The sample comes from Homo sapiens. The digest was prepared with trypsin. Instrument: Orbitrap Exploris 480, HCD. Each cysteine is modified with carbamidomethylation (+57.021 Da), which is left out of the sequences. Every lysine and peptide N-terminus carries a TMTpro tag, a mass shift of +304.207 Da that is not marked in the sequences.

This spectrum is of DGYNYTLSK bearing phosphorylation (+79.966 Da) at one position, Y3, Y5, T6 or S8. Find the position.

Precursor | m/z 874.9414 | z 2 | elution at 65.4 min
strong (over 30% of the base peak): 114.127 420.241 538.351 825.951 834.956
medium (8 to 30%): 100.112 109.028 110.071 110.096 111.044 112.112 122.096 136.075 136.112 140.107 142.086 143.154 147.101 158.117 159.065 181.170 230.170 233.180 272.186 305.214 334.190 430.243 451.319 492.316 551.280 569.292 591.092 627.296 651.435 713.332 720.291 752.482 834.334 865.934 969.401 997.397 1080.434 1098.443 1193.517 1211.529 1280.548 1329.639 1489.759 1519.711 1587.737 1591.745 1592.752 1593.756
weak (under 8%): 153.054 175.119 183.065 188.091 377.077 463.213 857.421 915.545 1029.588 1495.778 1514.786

It is on Y3, making the peptide DGY[Phospho]NYTLSK. Fits Y3, not Y5: b3 at 720.291, b4 at 834.334 and y6 at 1029.588. With the modification on Y3 there is a fit to y4 at 752.482, b4 at 834.334 and b5 at 997.397; with it on T6 there is not. The ion evidence from y2 at 538.351, y3 at 651.435 and b5 at 997.397 matches a modified Y3 and not a modification on S8.

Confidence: very strong, 99%
Peak labels:
451.319 → y1
538.351 → y2
651.435 → y3
752.482 → y4
915.545 → y5
1029.588 → y6
1329.639 → y8
420.241 → b1
720.291 → b3
834.334 → b4
997.397 → b5
1098.443 → b6
1211.529 → b7
1080.434 → b6-18
1193.517 → b7-18
1280.548 → b8-18
969.401 → a5
825.951 → p-98^2
865.934 → p-18^2
136.075 → imm Y
305.214 → whole tag